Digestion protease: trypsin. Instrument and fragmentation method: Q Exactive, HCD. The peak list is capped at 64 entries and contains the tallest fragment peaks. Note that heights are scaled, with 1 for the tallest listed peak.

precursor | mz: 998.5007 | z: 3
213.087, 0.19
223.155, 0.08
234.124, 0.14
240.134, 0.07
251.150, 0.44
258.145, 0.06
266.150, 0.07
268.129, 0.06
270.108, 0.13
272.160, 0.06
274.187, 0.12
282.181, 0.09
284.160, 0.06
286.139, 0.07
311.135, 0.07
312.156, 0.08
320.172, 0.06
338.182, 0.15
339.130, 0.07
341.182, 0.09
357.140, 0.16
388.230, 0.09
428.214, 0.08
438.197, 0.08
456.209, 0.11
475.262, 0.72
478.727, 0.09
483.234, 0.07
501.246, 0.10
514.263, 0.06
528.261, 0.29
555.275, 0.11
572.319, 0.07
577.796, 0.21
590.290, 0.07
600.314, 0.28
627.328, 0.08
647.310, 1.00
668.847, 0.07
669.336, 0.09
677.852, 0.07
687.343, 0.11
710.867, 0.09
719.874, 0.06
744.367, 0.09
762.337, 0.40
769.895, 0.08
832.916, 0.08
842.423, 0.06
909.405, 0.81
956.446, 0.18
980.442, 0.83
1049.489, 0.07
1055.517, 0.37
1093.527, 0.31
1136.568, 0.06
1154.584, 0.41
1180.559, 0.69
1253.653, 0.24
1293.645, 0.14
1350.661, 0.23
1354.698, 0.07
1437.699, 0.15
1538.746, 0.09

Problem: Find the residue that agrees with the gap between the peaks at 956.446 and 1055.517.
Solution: Peak-to-peak difference 99.071; matches valine (V), residue mass 99.068.

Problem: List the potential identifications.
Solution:
#1 LHSYVSGPDVVVTTTSGISLAFDGDSNVR, probability 99%

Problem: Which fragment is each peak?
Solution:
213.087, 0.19 [PD internal]
223.155, 0.08 [a2]
234.124, 0.14 [?]
240.134, 0.07 [SGI-H2O internal]
251.150, 0.44 [b2]
258.145, 0.06 [SGI internal]
266.150, 0.07 [?]
268.129, 0.06 [?]
270.108, 0.13 [GPD internal]
272.160, 0.06 [SLA internal]
274.187, 0.12 [y2]
282.181, 0.09 [?]
284.160, 0.06 [?]
286.139, 0.07 [?]
311.135, 0.07 [?]
312.156, 0.08 [PDV internal]
320.172, 0.06 [b3-H2O]
338.182, 0.15 [b3]
339.130, 0.07 [?]
341.182, 0.09 [VSGP internal]
357.140, 0.16 [SGPD internal]
388.230, 0.09 [y3]
428.214, 0.08 [?]
438.197, 0.08 [?]
456.209, 0.11 [?]
475.262, 0.72 [y4]
478.727, 0.09 [b9++]
483.234, 0.07 [b4-H2O]
501.246, 0.10 [b4]
514.263, 0.06 [?]
528.261, 0.29 [b10++]
555.275, 0.11 [?]
572.319, 0.07 [a5]
577.796, 0.21 [b11++]
590.290, 0.07 [y5]
600.314, 0.28 [b5]
627.328, 0.08 [b12++]
647.310, 1.00 [y6]
668.847, 0.07 [b13-H2O++]
669.336, 0.09 [b6-H2O]
677.852, 0.07 [b13++]
687.343, 0.11 [b6]
710.867, 0.09 [?]
719.874, 0.06 [?]
744.367, 0.09 [b7]
762.337, 0.40 [y7]
769.895, 0.08 [b15-H2O++]
832.916, 0.08 [?]
842.423, 0.06 [?]
909.405, 0.81 [y8]
956.446, 0.18 [b9]
980.442, 0.83 [y9]
1049.489, 0.07 [?]
1055.517, 0.37 [b10]
1093.527, 0.31 [y10]
1136.568, 0.06 [b11-H2O]
1154.584, 0.41 [b11]
1180.559, 0.69 [y11]
1253.653, 0.24 [b12]
1293.645, 0.14 [y12]
1350.661, 0.23 [y13]
1354.698, 0.07 [b13]
1437.699, 0.15 [y14]
1538.746, 0.09 [y15]

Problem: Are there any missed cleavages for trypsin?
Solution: No missed cleavages.

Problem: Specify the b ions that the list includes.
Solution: b2, b3, b4, b5, b6, b7, b9, b10, b11, b12 and b13.

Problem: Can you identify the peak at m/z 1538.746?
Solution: m/z 1538.746 represents y15, namely the last 15 residues (TSGISLAFDGDSNVR), charge 1+.

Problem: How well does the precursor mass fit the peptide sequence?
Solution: The mass error is +0.8 ppm, as the calculated m/z is 998.4999.